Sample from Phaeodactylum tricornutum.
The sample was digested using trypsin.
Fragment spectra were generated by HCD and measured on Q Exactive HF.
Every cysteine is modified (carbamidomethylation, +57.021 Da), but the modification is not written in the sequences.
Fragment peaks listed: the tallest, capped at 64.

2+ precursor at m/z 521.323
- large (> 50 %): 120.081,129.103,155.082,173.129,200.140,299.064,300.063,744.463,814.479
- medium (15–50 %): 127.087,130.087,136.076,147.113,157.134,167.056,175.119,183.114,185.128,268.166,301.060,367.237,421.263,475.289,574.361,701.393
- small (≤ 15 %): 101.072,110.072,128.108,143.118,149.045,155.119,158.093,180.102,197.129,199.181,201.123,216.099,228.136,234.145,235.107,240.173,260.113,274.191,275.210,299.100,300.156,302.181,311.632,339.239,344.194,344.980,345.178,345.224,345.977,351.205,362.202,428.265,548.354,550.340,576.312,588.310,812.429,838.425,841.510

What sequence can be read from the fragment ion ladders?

A precursor at m/z 521.323 with charge 2+ means a neutral mass of 1040.631 Da.

y ladder, starting at 19.018 for water plus a proton, read from the C-terminus:
y1 147.113: +128.095 = K
y2 234.145: +87.032 = S
y3 362.202: +128.057 = Q
y4 475.289: +113.087 = L/I
y5 574.361: +99.072 = V
y7 744.463: +170.102 = perhaps A + V, or G + L/I (order unknown)
y8 841.510: +97.047 = P
Whole peptide (MH+) minus the last y ion: 200.13 = perhaps L/I + S, or T + V (order unknown)

Partial sequence: {200.13}P{170.102}VLQSK. Mass does not tell L from I, so L stands for either.

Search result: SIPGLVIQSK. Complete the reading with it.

200.13 = SI (calculated 200.116)
170.102 = GL (calculated 170.106)
The peptide's calculated mass is 1040.623 Da.

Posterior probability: 90%
Ions assigned:
Imm-Q: 101.07
y(1)-H2O: 129.10
y(1)-NH3: 130.09
y(1): 147.11
a(2): 173.13
b(2)-H2O: 183.11
b(2): 201.12
y(2): 234.15
internal IPG: 268.17
y(3)-H2O: 344.19
y(3)-NH3: 345.18
y(3): 362.20
internal PGLV: 367.24
y(8)^2: 421.26
y(4): 475.29
y(5): 574.36
y(7): 744.46
y(8): 841.51